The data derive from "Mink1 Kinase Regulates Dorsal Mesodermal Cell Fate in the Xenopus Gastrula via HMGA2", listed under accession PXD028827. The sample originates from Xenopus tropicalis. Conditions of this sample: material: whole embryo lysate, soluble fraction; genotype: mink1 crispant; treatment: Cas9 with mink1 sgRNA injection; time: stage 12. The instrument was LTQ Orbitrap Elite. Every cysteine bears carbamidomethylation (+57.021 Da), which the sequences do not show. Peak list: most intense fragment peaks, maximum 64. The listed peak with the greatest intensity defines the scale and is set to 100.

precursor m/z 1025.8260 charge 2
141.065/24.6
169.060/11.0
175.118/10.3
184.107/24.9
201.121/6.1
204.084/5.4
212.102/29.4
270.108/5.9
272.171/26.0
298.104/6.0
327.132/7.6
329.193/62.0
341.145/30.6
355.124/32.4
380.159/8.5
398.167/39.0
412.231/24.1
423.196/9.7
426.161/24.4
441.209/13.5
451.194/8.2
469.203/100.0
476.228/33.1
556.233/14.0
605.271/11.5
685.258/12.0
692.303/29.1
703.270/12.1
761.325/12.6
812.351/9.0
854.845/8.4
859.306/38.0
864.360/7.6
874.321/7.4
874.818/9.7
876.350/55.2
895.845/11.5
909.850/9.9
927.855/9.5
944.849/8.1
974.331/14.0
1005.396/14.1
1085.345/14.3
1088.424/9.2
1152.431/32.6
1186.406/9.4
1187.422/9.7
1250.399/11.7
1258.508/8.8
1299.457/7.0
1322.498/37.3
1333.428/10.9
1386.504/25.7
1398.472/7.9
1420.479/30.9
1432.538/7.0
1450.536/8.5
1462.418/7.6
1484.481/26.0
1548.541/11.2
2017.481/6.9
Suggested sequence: AS[Phospho]AEGASM[Oxidation]M[Oxidation]EDS[Phospho]SEM[Oxidation]GPR [very likely]; or AS[Phospho]AEGASM[Oxidation]M[Oxidation]EDSS[Phospho]EM[Oxidation]GPR [long shot]
Chemical formula: C70H117N21O40P2S3 | Calculated monoisotopic mass: 2049.6404 Da | Share of listed intensity explained: 67% | Bonds covered: 10 of 17 | Measured neutral mass: 2049.637 Da
Ion assignments under the best match: b2-98 (141.065); y1 (175.118); b3-98 (212.102); y2 (272.171); y3 (329.193); b4-98 (341.145); b5-98 (398.167); y4-64 (412.231); b6-98 (469.203); y4 (476.228); b7-98 (556.233); y5 (605.271); y6 (692.303); b8-98 (703.270); y7-98 (761.325); y7 (859.306); y8-98 (876.350); y8 (974.331); y9-98 (1005.396); y10-98 (1152.431); y10-64 (1186.406); y10-64 iso1 (1187.422); y10 (1250.399); y11-98 (1299.457); y11-64 (1333.428); y12-98 (1386.504); y12-64 (1420.479); y12 (1484.481); y14-64 (1548.541)